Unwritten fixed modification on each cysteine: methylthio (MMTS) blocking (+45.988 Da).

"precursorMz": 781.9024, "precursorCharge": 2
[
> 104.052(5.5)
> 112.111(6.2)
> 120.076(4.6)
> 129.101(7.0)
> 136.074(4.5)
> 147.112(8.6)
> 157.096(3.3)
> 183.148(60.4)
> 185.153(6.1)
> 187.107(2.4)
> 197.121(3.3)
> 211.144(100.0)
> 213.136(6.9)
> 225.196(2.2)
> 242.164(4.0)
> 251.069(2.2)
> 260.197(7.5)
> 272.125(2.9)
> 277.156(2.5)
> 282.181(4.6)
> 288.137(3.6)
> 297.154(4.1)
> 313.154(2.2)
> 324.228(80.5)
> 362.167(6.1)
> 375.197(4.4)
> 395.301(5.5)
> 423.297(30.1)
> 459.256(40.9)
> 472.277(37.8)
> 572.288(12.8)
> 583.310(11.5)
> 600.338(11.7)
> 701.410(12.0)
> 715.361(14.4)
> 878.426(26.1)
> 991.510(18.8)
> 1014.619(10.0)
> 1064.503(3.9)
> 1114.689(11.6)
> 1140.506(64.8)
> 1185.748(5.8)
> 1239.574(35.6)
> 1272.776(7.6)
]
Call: (+26)-ALLVCLYDQPDLK - strong
PTMs: an acetaldehyde adduct on the N-terminus
Calculated monoisotopic mass: 1561.7884 Da
Explained intensity: 76%
Cleavages seen: 10 of 12
Organism: Heligmosomoides polygyrus
Neutral mass: 1561.790 Da
Order not fixed by the main ion series: A1-L2, P10-D11
Peak annotations:
| m/z | ion |
|---|---|
| 129.101 | y1-H2O |
| 136.074 | imm. Y |
| 147.112 | y1 |
| 183.148 | a2 |
| 211.144 | b2 |
| 260.197 | y2 |
| 277.156 | int. LY |
| 324.228 | b3 |
| 395.301 | a4 |
| 423.297 | b4 |
| 472.277 | y4 |
| 572.288 | b5 |
| 583.310 | y5-NH3 |
| 600.338 | y5 |
| 715.361 | y6 |
| 878.426 | y7 |
| 991.510 | y8 |
| 1140.506 | y9 |
| 1239.574 | y10 |

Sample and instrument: The sample comes from Heligmosomoides polygyrus bakeri. The study compares the excretory-secretory proteins of Heligmosomoides polygyrus bakeri fourth-stage larvae, males and females, that developed in mice with dextran sulphate sodium-induced colitis or in untreated control mice. Larvae were collected six days after infection, cultured by sex, and their secreted proteins identified by LC-MS/MS. Sample conditions: material: excretory-secretory products; time: L4 stage (6 days post infection). Enzyme used for proteolysis: trypsin. Recorded on LTQ Orbitrap Elite.